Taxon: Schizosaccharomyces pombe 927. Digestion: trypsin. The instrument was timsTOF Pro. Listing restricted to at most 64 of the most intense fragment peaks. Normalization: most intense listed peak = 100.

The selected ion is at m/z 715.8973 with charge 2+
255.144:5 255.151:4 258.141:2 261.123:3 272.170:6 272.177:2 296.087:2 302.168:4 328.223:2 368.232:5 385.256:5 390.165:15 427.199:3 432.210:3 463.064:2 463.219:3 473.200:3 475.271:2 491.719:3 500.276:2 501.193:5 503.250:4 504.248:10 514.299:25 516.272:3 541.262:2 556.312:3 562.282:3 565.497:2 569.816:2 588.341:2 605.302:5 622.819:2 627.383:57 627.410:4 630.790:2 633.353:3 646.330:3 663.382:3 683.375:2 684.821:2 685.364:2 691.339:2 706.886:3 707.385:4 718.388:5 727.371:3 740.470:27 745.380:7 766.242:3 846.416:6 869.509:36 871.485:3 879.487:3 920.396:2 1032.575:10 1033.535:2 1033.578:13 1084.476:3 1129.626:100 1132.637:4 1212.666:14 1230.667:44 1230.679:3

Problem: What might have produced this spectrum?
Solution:
* SLTPYEILELPR (99%)

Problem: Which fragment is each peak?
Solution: y2-NH3 255.144, PY internal 261.123, y2 272.170, b3 302.168, y3-NH3 368.232, y3 385.256, PYE internal 390.165, PYEI internal 503.250, y4 514.299, y9-H2O²⁺ 556.312, b5 562.282, y5 627.383, y11-H2O²⁺ 663.382, b6 691.339, parent-H2O²⁺ 706.886, parent-NH3²⁺ 707.385, y6 740.470, PYEILE internal 745.380, y7 869.509, y8 1032.575, y8 iso1 1033.578, y9 1129.626, y10-H2O 1212.666, y10 1230.667

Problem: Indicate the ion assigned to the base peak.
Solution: The ion at m/z 1129.626 is y9, corresponding to the last 9 residues (PYEILELPR), charge 1+.

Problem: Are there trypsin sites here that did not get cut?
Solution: None present.